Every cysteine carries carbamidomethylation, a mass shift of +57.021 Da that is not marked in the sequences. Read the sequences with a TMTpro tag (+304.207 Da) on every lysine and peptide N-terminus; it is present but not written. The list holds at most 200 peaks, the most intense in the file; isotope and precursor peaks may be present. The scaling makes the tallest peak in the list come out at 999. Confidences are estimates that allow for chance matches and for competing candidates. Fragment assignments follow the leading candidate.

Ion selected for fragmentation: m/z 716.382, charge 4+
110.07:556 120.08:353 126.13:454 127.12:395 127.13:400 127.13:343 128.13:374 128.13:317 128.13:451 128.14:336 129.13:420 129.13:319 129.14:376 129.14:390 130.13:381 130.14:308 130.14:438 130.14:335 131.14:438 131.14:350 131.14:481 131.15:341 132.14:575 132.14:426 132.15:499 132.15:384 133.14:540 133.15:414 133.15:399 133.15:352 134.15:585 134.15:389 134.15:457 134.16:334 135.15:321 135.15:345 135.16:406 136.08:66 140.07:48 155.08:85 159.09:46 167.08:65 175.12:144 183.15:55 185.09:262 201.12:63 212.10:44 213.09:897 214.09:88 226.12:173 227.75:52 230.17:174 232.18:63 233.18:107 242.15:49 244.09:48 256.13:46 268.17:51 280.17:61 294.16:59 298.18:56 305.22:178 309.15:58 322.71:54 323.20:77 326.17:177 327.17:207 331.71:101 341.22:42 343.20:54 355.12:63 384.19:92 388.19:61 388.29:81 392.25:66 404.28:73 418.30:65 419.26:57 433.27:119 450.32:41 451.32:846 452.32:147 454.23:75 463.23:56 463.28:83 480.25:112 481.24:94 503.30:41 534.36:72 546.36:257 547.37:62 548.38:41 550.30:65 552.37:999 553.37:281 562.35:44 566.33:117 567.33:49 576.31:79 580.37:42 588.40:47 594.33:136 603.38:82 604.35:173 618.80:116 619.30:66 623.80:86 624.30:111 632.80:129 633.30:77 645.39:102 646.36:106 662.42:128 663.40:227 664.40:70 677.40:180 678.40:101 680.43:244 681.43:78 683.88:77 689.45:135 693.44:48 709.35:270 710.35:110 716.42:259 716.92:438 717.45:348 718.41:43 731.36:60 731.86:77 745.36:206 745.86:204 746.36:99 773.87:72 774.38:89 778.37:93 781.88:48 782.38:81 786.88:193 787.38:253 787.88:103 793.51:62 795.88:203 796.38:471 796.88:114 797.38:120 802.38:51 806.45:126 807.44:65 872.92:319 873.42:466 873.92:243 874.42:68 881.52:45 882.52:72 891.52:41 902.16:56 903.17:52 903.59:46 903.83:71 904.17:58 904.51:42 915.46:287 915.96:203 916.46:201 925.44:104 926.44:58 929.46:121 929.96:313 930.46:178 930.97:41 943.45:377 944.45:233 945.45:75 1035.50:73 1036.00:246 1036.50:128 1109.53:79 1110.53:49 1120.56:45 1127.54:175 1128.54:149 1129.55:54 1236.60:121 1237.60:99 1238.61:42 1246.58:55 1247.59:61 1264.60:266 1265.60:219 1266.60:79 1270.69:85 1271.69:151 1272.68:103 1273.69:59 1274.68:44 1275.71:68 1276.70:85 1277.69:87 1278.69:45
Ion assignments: 451.32 is y1; 552.37 is y2; 680.43 is y3; 793.51 is y4; 503.30 is y6(2+); 392.25 is b1; 463.28 is b2; 594.33 is b3; 709.35 is b4; 796.38 is b5; 943.45 is b6; 1127.54 is b8; 1264.60 is b9; 632.80 is b9(2+); 745.36 is b11(2+); 795.88 is b12(2+); 872.92 is b14(2+); 929.46 is b15(2+); 1035.50 is b17(2+); 534.36 is y2-H2O; 662.42 is y3-H2O; 663.40 is y3-NH3; 331.71 is y3-H2O(2+); 891.52 is y5-NH3; 576.31 is b3-H2O; 778.37 is b5-H2O; 925.44 is b6-H2O; 1109.53 is b8-H2O; 1246.58 is b9-H2O; 623.80 is b9-H2O(2+); 786.88 is b12-H2O(2+); 787.38 is b12-NH3(2+); 566.33 is a3; 915.46 is a6; 1236.60 is a9; 155.08 is internal PG; 167.08 is internal PS-H2O; 185.09 is internal PS; 213.09 is internal PD; 226.12 is internal PQ; 242.15 is internal LQ; 256.13 is internal TPG; 268.17 is internal PGL; 309.15 is internal PQT-H2O; 326.17 is internal LPD; 327.17 is internal PQT; 343.20 is internal LQT; 384.19 is internal QTPG; 454.23 is internal PDLQ; 480.25 is internal PGLPD; 481.24 is internal PQTPG; 110.07 is imm H; 120.08 is imm F; 305.22 is intact tag; 126.13 is reporter; 127.12 is reporter; 127.13 is reporter; 127.13 is reporter; 128.13 is reporter; 128.13 is reporter; 128.13 is reporter; 128.14 is reporter; 129.13 is reporter; 129.13 is reporter; 129.14 is reporter; 129.14 is reporter; 130.13 is reporter; 130.14 is reporter; 130.14 is reporter; 130.14 is reporter; 131.14 is reporter; 131.14 is reporter; 131.14 is reporter; 131.15 is reporter; 132.14 is reporter; 132.14 is reporter; 132.15 is reporter; 132.15 is reporter; 133.14 is reporter; 133.15 is reporter; 133.15 is reporter; 133.15 is reporter; 134.15 is reporter; 134.15 is reporter; 134.15 is reporter; 134.16 is reporter; 135.15 is reporter; 135.15 is reporter; 135.16 is reporter; 214.09 is internal PD isotope; 452.32 is y1 isotope; 553.37 is y2 isotope; 567.33 is a3 isotope; 624.30 is b9-H2O(2+) isotope; 633.30 is b9(2+) isotope; 664.40 is y3-NH3 isotope; 681.43 is y3 isotope; 710.35 is b4 isotope; 745.86 is b11(2+) isotope; 746.36 is b11(2+) 2nd isotope; 787.88 is b12-NH3(2+) isotope; 797.38 is b5 isotope; 873.42 is b14(2+) isotope; 873.92 is b14(2+) 2nd isotope; 874.42 is b14(2+) 3rd isotope; 916.46 is a6 isotope; 926.44 is b6-H2O isotope; 944.45 is b6 isotope; 945.45 is b6 2nd isotope; 1110.53 is b8-H2O isotope; 1128.54 is b8 isotope; 1129.55 is b8 2nd isotope; 1237.60 is a9 isotope; 1238.61 is a9 2nd isotope; 1247.59 is b9-H2O isotope; 1265.60 is b9 isotope; 1266.60 is b9 2nd isotope
Matches:
* SAMDSFPSHPQTPGLPDLQTK, 99%
Modifications: only the fixed ones
Monoisotopic mass: 2861.4879 Da
Explained intensity: 78%
Backbone bonds with an ion: 16 of 20
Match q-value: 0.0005
Observed mass: 2861.499 Da

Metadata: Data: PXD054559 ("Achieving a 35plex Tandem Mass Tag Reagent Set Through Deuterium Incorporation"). Taxonomy: Homo sapiens. Experimental condition: material: cells. The peptides come from proteins digested with trypsin. Fragmented using HCD.